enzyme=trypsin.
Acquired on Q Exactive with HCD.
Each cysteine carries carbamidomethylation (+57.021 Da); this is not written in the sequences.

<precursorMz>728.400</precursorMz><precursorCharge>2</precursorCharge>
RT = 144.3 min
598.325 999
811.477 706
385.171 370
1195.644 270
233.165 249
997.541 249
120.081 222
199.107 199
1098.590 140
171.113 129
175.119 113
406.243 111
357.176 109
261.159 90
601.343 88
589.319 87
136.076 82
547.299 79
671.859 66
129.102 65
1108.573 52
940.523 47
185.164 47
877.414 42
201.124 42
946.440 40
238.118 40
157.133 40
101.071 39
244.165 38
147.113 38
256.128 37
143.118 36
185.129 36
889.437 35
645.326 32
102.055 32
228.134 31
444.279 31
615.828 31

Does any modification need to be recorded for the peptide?
No reportable modification.

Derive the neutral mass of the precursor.
Result 1454.785 Da; calc: (m/z − 1.00728) × 2.

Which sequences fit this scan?
#1 LFPTGEPLGQQLR: almost certain

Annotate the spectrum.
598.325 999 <y11 2+>
811.477 706 <y7>
385.171 370 <internal PTGE>
1195.644 270 <y11>
233.165 249 <a2>
997.541 249 <y9>
120.081 222 <immonium F>
199.107 199 <internal PT>
1098.590 140 <y10>
171.113 129 <internal LG>
175.119 113 <y1>
406.243 111 <y7 2+>
357.176 109 <?>
261.159 90 <b2>
601.343 88 <y5>
589.319 87 <y11-H2O 2+>
136.076 82 <?>
547.299 79 <?>
671.859 66 <y12 2+>
129.102 65 <?>
1108.573 52 <?>
940.523 47 <y8>
185.164 47 <?>
877.414 42 <?>
201.124 42 <?>
946.440 40 <?>
238.118 40 <internal PTG-H2O>
157.133 40 <?>
101.071 39 <immonium Q>
244.165 38 <?>
147.113 38 <?>
256.128 37 <internal PTG>
143.118 36 <internal LG-CO>
185.129 36 <?>
889.437 35 <?>
645.326 32 <b6>
102.055 32 <immonium E>
228.134 31 <?>
444.279 31 <?>
615.828 31 <?>

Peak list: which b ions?
b2 and b6.

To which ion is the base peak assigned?
The signal at m/z 598.325 corresponds to y11 2+, namely the last 11 residues (PTGEPLGQQLR), charge 2+.